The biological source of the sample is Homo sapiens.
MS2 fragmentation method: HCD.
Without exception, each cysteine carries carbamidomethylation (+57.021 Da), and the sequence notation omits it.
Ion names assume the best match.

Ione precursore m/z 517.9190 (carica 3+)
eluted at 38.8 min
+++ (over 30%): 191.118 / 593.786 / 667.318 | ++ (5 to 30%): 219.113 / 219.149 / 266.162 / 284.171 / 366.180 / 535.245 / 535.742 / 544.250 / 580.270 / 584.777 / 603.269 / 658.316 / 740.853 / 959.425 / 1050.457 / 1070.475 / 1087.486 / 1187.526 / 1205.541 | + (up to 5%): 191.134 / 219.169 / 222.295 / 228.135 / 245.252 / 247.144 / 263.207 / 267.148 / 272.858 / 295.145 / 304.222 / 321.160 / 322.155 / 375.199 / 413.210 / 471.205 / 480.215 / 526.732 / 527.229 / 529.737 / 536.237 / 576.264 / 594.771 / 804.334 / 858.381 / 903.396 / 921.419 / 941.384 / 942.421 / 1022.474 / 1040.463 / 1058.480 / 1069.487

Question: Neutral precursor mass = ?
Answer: The expression (m/z − 1.00728) × 3 evaluates to 1550.735 Da.

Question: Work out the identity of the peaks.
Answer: a2+ at 191.118, b2+ at 219.113, FV-CO internal at 219.149, VQ internal at 228.135, FV internal at 247.144, y2-H2O+ at 266.162, y2-NH3+ at 267.148, y2+ at 284.171, FF internal at 295.145, b3+ at 366.180, FVQ internal at 375.199, y3+ at 413.210, y7++ at 480.215, y8-H2O++ at 535.245, y8-NH3++ at 535.742, y8++ at 544.250, y9-H2O++ at 584.777, y9++ at 593.786, y10-H2O++ at 658.316, y10++ at 667.318, y11++ at 740.853, y6+ at 858.381, y7-NH3+ at 942.421, y7+ at 959.425, y8-H2O+ at 1069.487, y8-NH3+ at 1070.475, y8+ at 1087.486

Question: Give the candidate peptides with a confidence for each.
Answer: AFFVQTCREEHK (confident)

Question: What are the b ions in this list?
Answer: b2 and b3.

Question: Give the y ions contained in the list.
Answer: y2, y3, y6, y7, y8, y9, y10 and y11.

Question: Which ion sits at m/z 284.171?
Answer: m/z 284.171 represents y2+, namely the last 2 residues (HK), charge 1+.

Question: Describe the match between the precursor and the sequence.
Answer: By calculation the m/z is 517.9173, which means an error of +3.3 ppm.